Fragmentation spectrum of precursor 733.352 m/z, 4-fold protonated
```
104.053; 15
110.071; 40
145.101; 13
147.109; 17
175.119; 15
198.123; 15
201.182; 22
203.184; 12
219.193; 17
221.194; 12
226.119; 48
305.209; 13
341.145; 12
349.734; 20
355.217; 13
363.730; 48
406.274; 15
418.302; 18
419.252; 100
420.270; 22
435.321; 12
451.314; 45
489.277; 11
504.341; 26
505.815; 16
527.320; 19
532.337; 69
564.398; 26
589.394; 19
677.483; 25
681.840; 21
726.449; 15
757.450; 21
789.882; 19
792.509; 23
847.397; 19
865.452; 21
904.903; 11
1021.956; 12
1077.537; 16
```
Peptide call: [iTRAQ8plex]-NIPQMSFDDTDREPDQTFSLNR (prob. 0.99)
PTMs: an iTRAQ 8-plex tag on the N-terminus
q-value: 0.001
Protein match: PITH domain-containing protein 1 (PITHD1, A0A8C2Y425)
Measured neutral mass: 2929.379 Da
Identified fragments:
104.053  imm. M
175.119  y1
198.123  int(PQ-CO)
226.119  int(PQ)
341.145  int(PDQ)
419.252  b1
489.277  y4
504.341  a2
532.337  b2
681.840  y11^2
757.450  b4
789.882  y13^2
847.397  y14^2
865.452  y7
904.903  y15^2
1021.956  y17^2
1077.537  y9

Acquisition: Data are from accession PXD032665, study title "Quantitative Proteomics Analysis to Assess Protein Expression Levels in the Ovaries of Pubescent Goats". The sample was sourced from Capra hircus. Sample conditions: strain: Anhui white goat; material: ovary; itraq mix: prepubertal and pubertal ovaries. The digestion used trypsin. The mass spectrometer used for acquisition was Q Exactive HF.